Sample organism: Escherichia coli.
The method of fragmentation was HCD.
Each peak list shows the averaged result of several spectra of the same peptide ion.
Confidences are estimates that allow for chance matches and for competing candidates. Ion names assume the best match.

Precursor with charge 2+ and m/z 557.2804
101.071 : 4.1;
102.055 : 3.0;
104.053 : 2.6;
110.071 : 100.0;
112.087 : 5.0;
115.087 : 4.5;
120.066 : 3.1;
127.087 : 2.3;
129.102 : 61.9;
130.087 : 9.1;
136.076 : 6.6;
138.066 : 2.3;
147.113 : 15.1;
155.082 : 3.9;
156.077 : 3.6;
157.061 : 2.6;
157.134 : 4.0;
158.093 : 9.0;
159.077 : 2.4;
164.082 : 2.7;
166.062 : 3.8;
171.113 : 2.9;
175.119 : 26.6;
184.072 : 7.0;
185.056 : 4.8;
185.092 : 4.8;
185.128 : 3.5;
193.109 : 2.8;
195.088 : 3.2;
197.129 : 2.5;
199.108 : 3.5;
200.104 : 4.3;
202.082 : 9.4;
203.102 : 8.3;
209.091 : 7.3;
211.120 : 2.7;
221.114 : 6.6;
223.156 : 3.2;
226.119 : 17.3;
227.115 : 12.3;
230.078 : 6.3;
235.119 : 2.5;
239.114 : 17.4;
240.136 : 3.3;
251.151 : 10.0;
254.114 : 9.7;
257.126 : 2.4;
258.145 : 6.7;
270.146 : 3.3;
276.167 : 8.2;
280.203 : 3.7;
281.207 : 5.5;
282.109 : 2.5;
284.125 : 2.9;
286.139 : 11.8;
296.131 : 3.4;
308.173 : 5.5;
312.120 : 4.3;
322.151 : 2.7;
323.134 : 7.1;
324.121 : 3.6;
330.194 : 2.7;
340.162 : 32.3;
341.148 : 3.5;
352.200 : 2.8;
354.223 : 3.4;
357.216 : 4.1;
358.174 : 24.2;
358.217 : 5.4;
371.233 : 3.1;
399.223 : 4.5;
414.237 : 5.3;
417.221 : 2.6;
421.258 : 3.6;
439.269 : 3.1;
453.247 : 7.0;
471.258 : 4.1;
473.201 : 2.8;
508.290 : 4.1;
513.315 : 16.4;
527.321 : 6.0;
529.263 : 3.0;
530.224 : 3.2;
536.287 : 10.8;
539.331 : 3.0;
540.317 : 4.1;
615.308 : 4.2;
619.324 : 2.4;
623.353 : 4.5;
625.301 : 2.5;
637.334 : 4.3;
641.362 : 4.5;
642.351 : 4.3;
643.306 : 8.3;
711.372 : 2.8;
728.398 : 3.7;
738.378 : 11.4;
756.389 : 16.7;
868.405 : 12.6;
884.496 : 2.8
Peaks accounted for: 102.055 y1-H2O; 110.071 immonium H; 120.066 y1; 202.082 a2; 203.102 y2-H2O; 221.114 y2; 230.078 b2; 286.139 internal N[Deamidated]GI; 340.162 b3-H2O; 341.148 b3-NH3; 352.200 internal IHT; 358.174 b3; 399.223 internal N[Deamidated]GII; 414.237 internal KN[Deamidated]GI; 421.258 internal GIIH; 453.247 y4-H2O; 471.258 y4; 473.201 b4; 530.224 b5; 615.308 a6; 623.353 y6-H2O; 625.301 b6-H2O; 641.362 y6; 643.306 b6; 728.398 a7; 738.378 b7-H2O; 756.389 b7; 884.496 y8
Interpretation: NDKN[Deamidated]GIIHTT
Reliability: secure
Molecular formula: C46H76N14O18; Calculated mass: 1112.5462 Da; Intensity explained: 40%; Cleavages seen: 8 of 9; Source protein: Large ribosomal subunit protein uL1 (rplA, P0A7L0); Position in protein: 165-174; Taxon: Escherichia coli; Order not shown by the fragments: N1-D2